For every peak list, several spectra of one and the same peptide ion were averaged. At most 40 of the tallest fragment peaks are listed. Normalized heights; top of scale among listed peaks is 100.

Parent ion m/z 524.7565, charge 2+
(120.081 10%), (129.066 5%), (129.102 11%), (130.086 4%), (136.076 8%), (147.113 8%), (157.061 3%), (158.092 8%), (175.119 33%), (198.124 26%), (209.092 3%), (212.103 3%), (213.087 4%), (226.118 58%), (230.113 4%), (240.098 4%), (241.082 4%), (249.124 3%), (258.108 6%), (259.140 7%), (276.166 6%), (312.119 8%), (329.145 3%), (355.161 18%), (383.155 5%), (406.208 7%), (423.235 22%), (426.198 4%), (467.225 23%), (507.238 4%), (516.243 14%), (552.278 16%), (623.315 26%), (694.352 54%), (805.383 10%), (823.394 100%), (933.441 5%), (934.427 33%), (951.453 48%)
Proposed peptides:
#1 PQEAAEFTR, firm, 99%
Theoretical neutral mass: 1047.4985 Da; Share of listed intensity explained: 89%; Stretches of unproven order: none
What each peak is: 175.12: y1, 276.17: y2, 423.24: y3, 552.28: y4, 623.32: y5, 694.35: y6, 823.39: y7, 951.45: y8, 226.12: b2, 355.16: b3, 426.20: b4, 158.09: y1-NH3, 259.14: y2-NH3, 406.21: y3-NH3, 805.38: y7-H2O, 933.44: y8-H2O, 934.43: y8-NH3, 467.23: y8-H2O^2+, 209.09: b2-NH3, 198.12: a2, 516.24: precursor-NH3^2+, 230.11: internal QE-CO, 240.10: internal QE-H2O, 249.12: internal FT, 258.11: internal QE, 329.15: internal QEA, 120.08: Imm-F

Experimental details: Sample: Escherichia coli. Precursors were fragmented using HCD.